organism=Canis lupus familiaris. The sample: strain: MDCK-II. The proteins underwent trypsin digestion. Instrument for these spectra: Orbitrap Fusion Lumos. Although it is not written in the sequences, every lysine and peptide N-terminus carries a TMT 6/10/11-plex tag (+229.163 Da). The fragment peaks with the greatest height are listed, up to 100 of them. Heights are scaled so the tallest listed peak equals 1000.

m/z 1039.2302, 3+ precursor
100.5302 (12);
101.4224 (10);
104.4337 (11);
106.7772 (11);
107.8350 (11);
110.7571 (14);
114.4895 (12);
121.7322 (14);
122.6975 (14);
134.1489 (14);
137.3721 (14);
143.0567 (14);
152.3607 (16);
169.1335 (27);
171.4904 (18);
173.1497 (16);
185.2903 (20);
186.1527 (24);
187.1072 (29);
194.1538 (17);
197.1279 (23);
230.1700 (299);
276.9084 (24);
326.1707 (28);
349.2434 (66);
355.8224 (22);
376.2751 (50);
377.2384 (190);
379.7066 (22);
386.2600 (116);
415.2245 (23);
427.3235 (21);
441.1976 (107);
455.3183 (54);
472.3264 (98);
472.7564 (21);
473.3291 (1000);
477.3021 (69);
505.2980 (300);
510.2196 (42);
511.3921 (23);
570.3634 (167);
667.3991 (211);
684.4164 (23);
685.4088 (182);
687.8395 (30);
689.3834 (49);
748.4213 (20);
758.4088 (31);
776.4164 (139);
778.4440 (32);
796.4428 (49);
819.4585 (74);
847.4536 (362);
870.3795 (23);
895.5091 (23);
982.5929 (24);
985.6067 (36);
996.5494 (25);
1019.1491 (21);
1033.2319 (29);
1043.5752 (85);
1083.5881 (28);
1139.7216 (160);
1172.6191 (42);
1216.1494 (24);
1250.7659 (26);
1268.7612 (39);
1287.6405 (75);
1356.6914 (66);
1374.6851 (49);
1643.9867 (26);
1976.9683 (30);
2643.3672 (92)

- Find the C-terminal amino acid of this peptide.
  K, that is, lysine.

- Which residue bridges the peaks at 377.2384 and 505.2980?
  The two peaks differ by 128.0596; this matches glutamine (Q), residue mass 128.0586.

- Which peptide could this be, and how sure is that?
  FQPSSAPVEDSVSSTVEPKPDPK
Confidence in the match: almost certain
Runners-up: none

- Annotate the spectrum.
  internal-PV-CO 169.1335, internal-SV 187.1072, internal-PV 197.1279, cleaved tag 230.1700, internal-PVE 326.1707, a1 349.2434, y1 376.2751, b1 377.2384, internal-PVED 441.1976, y2-H2O 455.3183, y2 473.3291, a2 477.3021, b2 505.2980, y6++ 570.3634, y4-H2O 667.3991, y8++ 684.4164, y4 685.4088, b4 689.3834, a5 748.4213, b5-H2O 758.4088, b5 776.4164, a6 819.4585, b6 847.4536, prec-H2O+++ 1033.2319, b8 1043.5752, y6 1139.7216, b9 1172.6191, b19++ 1216.1494, y7-H2O 1250.7659, y7 1268.7612, b10 1287.6405, b11 1374.6851, b17 1976.9683, b21 2643.3672